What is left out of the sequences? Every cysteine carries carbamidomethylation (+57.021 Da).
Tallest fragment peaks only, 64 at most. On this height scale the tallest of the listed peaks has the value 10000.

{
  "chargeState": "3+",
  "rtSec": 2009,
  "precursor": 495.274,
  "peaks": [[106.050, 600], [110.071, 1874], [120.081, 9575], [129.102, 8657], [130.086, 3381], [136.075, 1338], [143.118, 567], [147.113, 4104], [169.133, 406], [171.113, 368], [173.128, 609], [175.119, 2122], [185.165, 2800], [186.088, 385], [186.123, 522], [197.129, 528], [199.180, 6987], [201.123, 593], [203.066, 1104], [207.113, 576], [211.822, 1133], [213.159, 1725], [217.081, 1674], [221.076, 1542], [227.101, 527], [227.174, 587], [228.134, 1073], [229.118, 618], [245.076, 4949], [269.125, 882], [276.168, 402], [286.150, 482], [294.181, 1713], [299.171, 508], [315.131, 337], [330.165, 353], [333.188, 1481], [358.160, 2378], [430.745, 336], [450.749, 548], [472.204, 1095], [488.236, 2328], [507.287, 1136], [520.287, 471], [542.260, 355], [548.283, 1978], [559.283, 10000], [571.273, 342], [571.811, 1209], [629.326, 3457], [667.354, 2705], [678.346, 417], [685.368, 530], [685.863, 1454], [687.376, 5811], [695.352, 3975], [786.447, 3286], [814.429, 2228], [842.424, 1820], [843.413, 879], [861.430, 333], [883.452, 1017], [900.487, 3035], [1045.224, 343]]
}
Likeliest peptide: IIDELNVKPEGTR - 0.99
Modified residues: none
Explained intensity: 38%
Bond coverage: 11 of 12
Taxon: Homo sapiens
Stretches of unproven order: P9-E10
Ion assignments: {"175.119": "y1", "199.180": "a2", "227.174": "b2", "276.168": "y2", "333.188": "y3", "358.160": "int IDE", "450.749": "y8^2", "472.204": "int DELN", "507.287": "y9^2", "542.260": "y5-NH3", "559.283": "y5", "571.811": "y10^2", "629.326": "y11^2", "685.863": "y12^2", "687.376": "y6", "786.447": "y7", "883.452": "y8-NH3", "900.487": "y8"}

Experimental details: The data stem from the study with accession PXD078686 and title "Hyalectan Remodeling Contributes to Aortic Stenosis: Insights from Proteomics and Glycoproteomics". Taxonomy: Homo sapiens. Experimental condition: material: aortic valve leaflet; extract: 4 M guanidine hydrochloride extract (core matrisome), deglycosylated. For digestion, trypsin was used. Fragmentation by HCD; spectra measured on Q Exactive HF.